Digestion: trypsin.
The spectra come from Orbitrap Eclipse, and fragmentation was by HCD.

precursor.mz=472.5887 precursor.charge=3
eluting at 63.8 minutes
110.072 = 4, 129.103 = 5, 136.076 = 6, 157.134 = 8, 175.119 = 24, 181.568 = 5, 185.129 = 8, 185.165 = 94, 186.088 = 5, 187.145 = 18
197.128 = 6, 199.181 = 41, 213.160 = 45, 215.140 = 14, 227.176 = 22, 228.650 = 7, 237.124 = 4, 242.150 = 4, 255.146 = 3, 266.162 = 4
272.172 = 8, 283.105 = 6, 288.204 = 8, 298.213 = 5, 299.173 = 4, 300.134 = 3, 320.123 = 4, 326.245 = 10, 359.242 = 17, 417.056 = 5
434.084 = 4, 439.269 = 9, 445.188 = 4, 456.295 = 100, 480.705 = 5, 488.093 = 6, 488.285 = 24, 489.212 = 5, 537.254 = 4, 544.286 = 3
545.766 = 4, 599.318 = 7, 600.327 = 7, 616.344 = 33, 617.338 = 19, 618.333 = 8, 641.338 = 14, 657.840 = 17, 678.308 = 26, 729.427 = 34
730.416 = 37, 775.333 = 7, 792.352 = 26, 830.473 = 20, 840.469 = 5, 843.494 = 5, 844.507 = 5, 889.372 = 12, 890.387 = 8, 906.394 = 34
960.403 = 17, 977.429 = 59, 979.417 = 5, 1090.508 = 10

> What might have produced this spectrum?
LVILANNC[Cysteinyl]PALR
Confidence in the match: high, 90%

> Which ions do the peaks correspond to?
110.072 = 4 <n/a>, 129.103 = 5 <n/a>, 136.076 = 6 <n/a>, 157.134 = 8 <int(LA-CO)>, 175.119 = 24 <y(1)+>, 181.568 = 5 <n/a>, 185.129 = 8 <int(LA)>, 185.165 = 94 <a(2)+>, 186.088 = 5 <int(AN)>, 187.145 = 18 <n/a>
197.128 = 6 <n/a>, 199.181 = 41 <int(IL-CO)>, 213.160 = 45 <b(2)+>, 215.140 = 14 <n/a>, 227.176 = 22 <int(IL)>, 228.650 = 7 <y(4)++>, 237.124 = 4 <n/a>, 242.150 = 4 <n/a>, 255.146 = 3 <n/a>, 266.162 = 4 <n/a>
272.172 = 8 <n/a>, 283.105 = 6 <n/a>, 288.204 = 8 <y(2)+>, 298.213 = 5 <int(ILA)>, 299.173 = 4 <int(LAN)>, 300.134 = 3 <int(ANN)>, 320.123 = 4 <n/a>, 326.245 = 10 <b(3)+>, 359.242 = 17 <y(3)+>, 417.056 = 5 <n/a>
434.084 = 4 <n/a>, 439.269 = 9 <y(4)-NH3+>, 445.188 = 4 <y(7)-NH3++>, 456.295 = 100 <y(4)+>, 480.705 = 5 <y(8)-NH3++>, 488.093 = 6 <n/a>, 488.285 = 24 <n/a>, 489.212 = 5 <n/a>, 537.254 = 4 <y(9)-NH3++>, 544.286 = 3 <n/a>
545.766 = 4 <y(9)++>, 599.318 = 7 <n/a>, 600.327 = 7 <n/a>, 616.344 = 33 <n/a>, 617.338 = 19 <n/a>, 618.333 = 8 <n/a>, 641.338 = 14 <n/a>, 657.840 = 17 <n/a>, 678.308 = 26 <y(5)+>, 729.427 = 34 <n/a>
730.416 = 37 <n/a>, 775.333 = 7 <y(6)-NH3+>, 792.352 = 26 <y(6)+>, 830.473 = 20 <n/a>, 840.469 = 5 <n/a>, 843.494 = 5 <n/a>, 844.507 = 5 <n/a>, 889.372 = 12 <y(7)-NH3+>, 890.387 = 8 <n/a>, 906.394 = 34 <y(7)+>
960.403 = 17 <y(8)-NH3+>, 977.429 = 59 <y(8)+>, 979.417 = 5 <n/a>, 1090.508 = 10 <y(9)+>

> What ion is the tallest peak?
m/z: 456.295 | Ion: y(4)+ | Description: the last 4 residues (PALR), charge 1+

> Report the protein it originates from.
Large ribosomal subunit protein eL30 (RPL30, P62888), residues 45 to 56.